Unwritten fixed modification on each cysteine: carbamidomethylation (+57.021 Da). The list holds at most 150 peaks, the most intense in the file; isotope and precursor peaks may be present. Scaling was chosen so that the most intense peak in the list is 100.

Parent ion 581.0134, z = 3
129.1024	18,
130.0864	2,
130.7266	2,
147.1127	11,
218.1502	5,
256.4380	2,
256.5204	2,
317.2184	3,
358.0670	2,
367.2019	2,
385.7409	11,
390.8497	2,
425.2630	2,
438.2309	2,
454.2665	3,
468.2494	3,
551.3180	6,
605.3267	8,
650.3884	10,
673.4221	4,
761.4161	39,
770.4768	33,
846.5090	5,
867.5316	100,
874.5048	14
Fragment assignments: y1 +K = 147.11 | y2 +A = 218.15 | y3 +V = 317.22 | y7 = 673.42 | y8 +P = 770.48 | y8^2+ = 385.74 | y9 +P = 867.53 | b5 = 605.33 | b7 +VG = 761.42 | b8 +I = 874.50 | y1-H2O = 129.10 | y1-NH3 = 130.09 | y9-H2O^2+ = 425.26 | a8 = 846.51 | internal PPTAA = 438.23 | internal PTAAL = 454.27 | internal PPTAAL = 551.32
Shortlist:
1. KFTVEVGIPPTAALVAK, 99%
Molecular formula: C82H137N19O22
Precursor mass error: -0.1 ppm
Share of listed intensity explained: 92%
Protein match: Large ribosomal subunit protein uL11 (rpl11p, A0A060HVY1)
Organism: Nitrososphaera viennensis
Residues whose order the peaks leave open: K1-E5, V6-G7, T11-L14

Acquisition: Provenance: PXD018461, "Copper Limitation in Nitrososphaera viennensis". The sample was taken from Nitrososphaera viennensis EN76. Enzyme used for proteolysis: trypsin. Source instrument: Q Exactive Plus. The software merged each recognised isotope cluster into one peak at charge 1.